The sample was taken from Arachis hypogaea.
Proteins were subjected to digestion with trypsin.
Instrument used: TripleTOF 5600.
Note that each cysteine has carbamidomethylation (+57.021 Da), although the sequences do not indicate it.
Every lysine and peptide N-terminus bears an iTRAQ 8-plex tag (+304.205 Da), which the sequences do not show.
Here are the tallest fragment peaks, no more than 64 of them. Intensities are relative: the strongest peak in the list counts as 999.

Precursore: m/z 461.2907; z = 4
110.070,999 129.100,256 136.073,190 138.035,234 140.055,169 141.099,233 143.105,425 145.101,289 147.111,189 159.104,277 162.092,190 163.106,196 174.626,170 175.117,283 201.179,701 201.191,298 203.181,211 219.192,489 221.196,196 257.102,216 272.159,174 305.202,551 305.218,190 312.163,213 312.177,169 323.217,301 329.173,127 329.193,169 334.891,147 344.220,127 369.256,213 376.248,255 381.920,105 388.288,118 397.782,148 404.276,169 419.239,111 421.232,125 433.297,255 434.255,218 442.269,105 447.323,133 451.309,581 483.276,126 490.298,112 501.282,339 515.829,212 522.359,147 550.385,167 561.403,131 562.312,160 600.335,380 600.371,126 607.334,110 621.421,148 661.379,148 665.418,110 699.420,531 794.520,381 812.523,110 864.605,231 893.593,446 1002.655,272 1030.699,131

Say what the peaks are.
175.12 -> y1+ +R, 329.19 -> y3+ +PG, 501.28 -> y5+ +AT, 600.34 -> y6+ +V, 699.42 -> y7+ +V, 369.26 -> b1++ +K, 794.52 -> b2+ +G, 893.59 -> b3+ +V, 515.83 -> b4++ +H, 344.22 -> b4+++, 381.92 -> b5+++ +I, 312.16 -> y3-NH3+, 483.28 -> y5-H2O+, 272.16 -> int. VAT, 110.07 -> Imm-H

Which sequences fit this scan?
#1 KGVHIVVATPGR | 0.99

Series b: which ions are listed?
b1, b2, b3, b4 and b5.

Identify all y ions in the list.
y1, y3, y5, y6 and y7.

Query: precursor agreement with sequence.
Against the calculated m/z of 461.2938, the error is -6.7 ppm.